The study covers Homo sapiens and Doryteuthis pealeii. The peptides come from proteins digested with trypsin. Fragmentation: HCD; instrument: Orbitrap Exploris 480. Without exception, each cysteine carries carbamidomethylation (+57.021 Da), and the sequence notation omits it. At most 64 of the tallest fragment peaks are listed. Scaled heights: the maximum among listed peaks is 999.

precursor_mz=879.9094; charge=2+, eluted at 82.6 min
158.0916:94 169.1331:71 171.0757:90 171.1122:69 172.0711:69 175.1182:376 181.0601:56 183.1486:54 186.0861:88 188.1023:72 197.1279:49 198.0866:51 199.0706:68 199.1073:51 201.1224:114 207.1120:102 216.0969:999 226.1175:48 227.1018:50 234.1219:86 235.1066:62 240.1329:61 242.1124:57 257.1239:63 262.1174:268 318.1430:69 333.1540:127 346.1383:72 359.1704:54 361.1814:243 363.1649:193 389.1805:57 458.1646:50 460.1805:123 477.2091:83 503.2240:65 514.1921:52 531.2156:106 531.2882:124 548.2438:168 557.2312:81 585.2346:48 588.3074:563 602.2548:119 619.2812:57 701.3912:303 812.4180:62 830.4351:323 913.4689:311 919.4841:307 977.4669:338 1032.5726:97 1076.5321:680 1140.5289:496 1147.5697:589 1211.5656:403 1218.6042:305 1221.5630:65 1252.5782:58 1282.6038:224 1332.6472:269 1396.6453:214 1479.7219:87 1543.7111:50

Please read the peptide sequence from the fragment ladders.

The precursor is at m/z 879.9094, its charge is 2+, and its neutral mass is 1757.804 Da.

Reading from the C-terminal end, the y series starts at water plus a proton (19.018):
y1 175.1182: +156.1004 = R
y ion 361.1814: +186.0632 = a gap (could be W, or A + D, or E + G, in either order)
y ion 531.2882: +170.1068 = a gap (could be A + V, or G + L/I, in either order)
y ion 588.3074: +57.0192 = G
y ion 701.3912: +113.0838 = L/I
y ion 830.4351: +129.0439 = E
y ion 977.4669: +147.0318 = M(+15.99)
y ion 1140.5289: +163.0620 = Y
y ion 1211.5656: +71.0367 = A
y ion 1282.6038: +71.0382 = A
y ion 1396.6453: +114.0415 = N
y ion 1543.7111: +147.0658 = F
Whole peptide (MH+) minus the last y ion: 215.10 = a gap (could be N + T, or Q + S, in either order)

For the b series, read from the N-terminus and start from a proton (1.007):
b2 216.0969: +215.0896 = a gap (could be N + T, or Q + S, in either order)
b3 363.1649: +147.0680 = F
b4 477.2091: +114.0442 = N
b5 548.2438: +71.0347 = A
b6 619.2812: +71.0374 = A

Combined: [215.0896 Da]FNAAYM[Oxidation]ELG[170.1068 Da][186.0632 Da]R. These steps give only the mass of each gap. Leu and Ile weigh the same, so both are written L.

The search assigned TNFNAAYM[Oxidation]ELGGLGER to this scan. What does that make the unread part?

215.0896 = TN (calculated 215.091)
170.1068 = GL (calculated 170.106)
186.0632 = GE (calculated 186.064)
Its calculated mass is 1757.804 Da, and the precursor gives 1757.804.

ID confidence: 0.99
Labelled peaks:
216.0969 → b2
1076.5321 → y10-CH4SO
1147.5697 → y11-CH4SO
588.3074 → y6
1140.5289 → y10
1211.5656 → y11
175.1182 → y1
977.4669 → y9
830.4351 → y8
913.4689 → y9-CH4SO
1218.6042 → y12-CH4SO
701.3912 → y7
1332.6472 → y13-CH4SO
262.1174 → internal NF
361.1814 → y3
1282.6038 → y12
1396.6453 → y13
363.1649 → b3
548.2438 → b5
333.1540 → internal FNA
531.2882 → y5
460.1805 → b4-NH3
602.2548 → b6-NH3
531.2156 → b5-NH3
207.1120 → internal AY-CO
158.0916 → y1-NH3
186.0861 → internal NA
1479.7219 → y14-CH4SO
234.1219 → internal NF-CO
477.2091 → b4
188.1023 → a2
346.1383 → b3-NH3
171.1122 → internal LG
199.0706 → b2-NH3
257.1239 → internal NAA
812.4180 → y8-H2O
235.1066 → internal AY
619.2812 → b6
198.0866 → b2-H2O
1543.7111 → y14